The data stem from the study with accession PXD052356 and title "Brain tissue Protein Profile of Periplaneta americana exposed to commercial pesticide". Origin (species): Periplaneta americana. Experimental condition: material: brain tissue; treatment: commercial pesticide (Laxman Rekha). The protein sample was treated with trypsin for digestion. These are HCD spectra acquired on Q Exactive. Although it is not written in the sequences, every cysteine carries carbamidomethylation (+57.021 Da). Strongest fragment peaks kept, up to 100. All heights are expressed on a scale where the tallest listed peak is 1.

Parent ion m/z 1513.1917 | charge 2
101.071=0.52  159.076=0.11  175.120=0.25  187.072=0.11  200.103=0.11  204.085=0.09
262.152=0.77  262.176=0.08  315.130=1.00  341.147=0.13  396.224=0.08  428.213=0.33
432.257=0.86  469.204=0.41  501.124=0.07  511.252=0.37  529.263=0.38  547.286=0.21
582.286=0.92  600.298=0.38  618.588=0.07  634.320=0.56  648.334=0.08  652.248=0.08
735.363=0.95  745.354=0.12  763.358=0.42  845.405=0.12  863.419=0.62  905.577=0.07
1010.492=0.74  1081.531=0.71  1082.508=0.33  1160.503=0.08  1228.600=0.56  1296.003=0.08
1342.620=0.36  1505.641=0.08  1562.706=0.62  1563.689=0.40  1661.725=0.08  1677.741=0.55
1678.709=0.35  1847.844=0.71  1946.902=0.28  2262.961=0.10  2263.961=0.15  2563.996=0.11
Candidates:
* DAQITAYSNDVGLDGYNFAFQTSDGISR [very high, 99%]
Modified residues: none | Molecular formula: C131H193N35O48 | Theoretical neutral mass: 3024.3737 Da | Precursor mass error: -1.6 ppm | From protein: Uncharacterized protein (ANN_00955, A0ABQ8TUP0) | Observed mass: 3024.369 Da | Residues whose order the peaks leave open: D1-A2, S8-D10, G12-L13, G15-Y16, G25-I26
Labelled peaks:
| m/z | ion |
|---|---|
| 315.130 | b3 |
| 735.363 | y7 |
| 582.286 | b6-H2O |
| 432.257 | y4 |
| 262.152 | y2 |
| 1010.492 | y9 |
| 1847.844 | y17 |
| 1081.531 | y10 |
| 863.419 | y8 |
| 1562.706 | y14 |
| 1228.600 | y11 |
| 634.320 | y6 |
| 1677.741 | y15 |
| 101.071 | immonium Q |
| 763.358 | b7 |
| 600.298 | b6 |
| 529.263 | b5 |
| 511.252 | b5-H2O |
| 1342.620 | y12 |
| 428.213 | b4 |
| 1946.902 | y18 |
| 175.120 | y1 |
| 547.286 | y5 |
| 745.354 | b7-H2O |
| 845.405 | y8-H2O |
| 159.076 | a2 |
| 187.072 | b2 |
| 200.103 | AQ internal |
| 1160.503 | b11-H2O |